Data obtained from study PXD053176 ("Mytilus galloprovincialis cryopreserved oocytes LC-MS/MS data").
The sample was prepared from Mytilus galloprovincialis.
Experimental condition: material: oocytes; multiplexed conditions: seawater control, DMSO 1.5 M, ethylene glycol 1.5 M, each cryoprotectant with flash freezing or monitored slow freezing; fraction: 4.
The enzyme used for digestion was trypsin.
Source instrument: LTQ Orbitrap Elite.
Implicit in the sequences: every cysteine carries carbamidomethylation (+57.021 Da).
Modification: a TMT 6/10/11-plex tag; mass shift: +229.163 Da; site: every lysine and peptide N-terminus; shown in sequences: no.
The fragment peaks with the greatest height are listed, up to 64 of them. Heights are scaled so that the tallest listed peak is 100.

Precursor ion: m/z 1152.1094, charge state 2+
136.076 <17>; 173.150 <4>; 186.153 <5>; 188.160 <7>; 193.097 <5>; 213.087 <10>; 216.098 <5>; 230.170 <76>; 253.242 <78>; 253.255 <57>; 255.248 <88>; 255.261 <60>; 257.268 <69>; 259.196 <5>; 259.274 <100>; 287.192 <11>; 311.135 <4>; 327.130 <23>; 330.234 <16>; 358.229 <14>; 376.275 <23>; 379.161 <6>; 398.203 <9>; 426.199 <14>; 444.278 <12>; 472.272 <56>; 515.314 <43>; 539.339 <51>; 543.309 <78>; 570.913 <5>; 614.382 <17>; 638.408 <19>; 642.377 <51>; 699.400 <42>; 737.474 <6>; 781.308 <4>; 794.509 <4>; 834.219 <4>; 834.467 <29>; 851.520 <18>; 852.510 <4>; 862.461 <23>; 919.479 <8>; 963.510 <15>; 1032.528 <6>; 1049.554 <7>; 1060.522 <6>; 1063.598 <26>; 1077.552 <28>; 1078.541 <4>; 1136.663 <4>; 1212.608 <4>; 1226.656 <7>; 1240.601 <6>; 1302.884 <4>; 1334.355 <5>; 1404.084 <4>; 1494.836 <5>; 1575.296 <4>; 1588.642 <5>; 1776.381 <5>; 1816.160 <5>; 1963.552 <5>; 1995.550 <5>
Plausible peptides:
1) GANAVGYTNYPDNVVYK: firm, 99%
PTMs: only the fixed ones
Share of listed intensity explained: 55%
From protein: Pyruvate carboxylase (MGAL_10B041924, A0A8B6G4G5)
Species: Mytilus galloprovincialis
Order not shown by the fragments: P11-D12
What each peak is: 136.08: immonium Y, 230.17: intact tag, 259.20: a1, 287.19: b1, 327.13: PDN internal, 330.23: a2, 358.23: b2, 376.28: y1, 379.16: YTN internal, 426.20: PDNV internal, 444.28: a3, 472.27: b3, 515.31: a4, 539.34: y2, 543.31: b4, 614.38: a5, 638.41: y3, 642.38: b5, 699.40: b6, 737.47: y4, 834.47: a7, 851.52: y5, 862.46: b7, 963.51: b8, 1049.55: a9, 1060.52: b9-NH3, 1063.60: y7, 1077.55: b9, 1226.66: y8